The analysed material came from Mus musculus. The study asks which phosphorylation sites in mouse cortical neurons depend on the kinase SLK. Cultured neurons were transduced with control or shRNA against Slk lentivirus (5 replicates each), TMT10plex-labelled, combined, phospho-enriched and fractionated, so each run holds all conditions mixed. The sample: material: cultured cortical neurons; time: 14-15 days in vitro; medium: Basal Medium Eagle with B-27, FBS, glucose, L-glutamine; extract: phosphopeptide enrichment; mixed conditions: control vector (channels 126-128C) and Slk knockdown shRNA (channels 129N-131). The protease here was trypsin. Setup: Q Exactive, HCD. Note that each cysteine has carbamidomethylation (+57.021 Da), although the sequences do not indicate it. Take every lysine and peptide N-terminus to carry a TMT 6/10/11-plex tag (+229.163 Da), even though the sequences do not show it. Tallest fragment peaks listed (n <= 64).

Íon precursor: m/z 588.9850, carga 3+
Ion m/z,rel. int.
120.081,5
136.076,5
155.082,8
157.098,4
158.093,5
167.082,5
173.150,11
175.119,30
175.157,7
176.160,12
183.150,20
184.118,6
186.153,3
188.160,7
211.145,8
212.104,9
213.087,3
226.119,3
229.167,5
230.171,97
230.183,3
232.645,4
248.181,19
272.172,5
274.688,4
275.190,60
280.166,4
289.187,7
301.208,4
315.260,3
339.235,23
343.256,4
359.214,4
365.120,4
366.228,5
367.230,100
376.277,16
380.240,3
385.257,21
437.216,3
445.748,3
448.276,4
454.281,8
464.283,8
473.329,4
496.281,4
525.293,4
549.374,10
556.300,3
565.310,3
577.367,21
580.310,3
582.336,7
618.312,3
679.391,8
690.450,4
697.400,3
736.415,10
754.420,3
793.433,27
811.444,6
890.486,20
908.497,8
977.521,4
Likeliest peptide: HPLLS(+79.97)PGGPQSPLR (prob. 0.55); HPLLSPGGPQS(+79.97)PLR (prob. 0.45)
Neutral mass: 1763.933 Da
Labelled peaks (best match): 175.119: y1, 385.257: y3, 697.400: y6, 754.420: y7, 811.444: y8, 908.497: y9, 367.230: b1, 184.118: b1^2, 464.283: b2, 232.645: b2^2, 577.367: b3, 289.187: b3^2, 690.450: b4, 158.093: y1-17, 454.281: y4-18, 582.336: y5-18, 679.391: y6-18, 736.415: y7-18, 793.433: y8-18, 890.486: y9-18, 445.748: y9-18^2, 977.521: y10-98, 380.240: b5-98^2, 339.235: a1, 549.374: a3, 155.082: PG internal, 183.150: PL-28 internal, 211.145: PL internal, 212.104: PGG internal, 226.119: PQ internal, 437.216: PGGPQ internal, 230.171: tag ion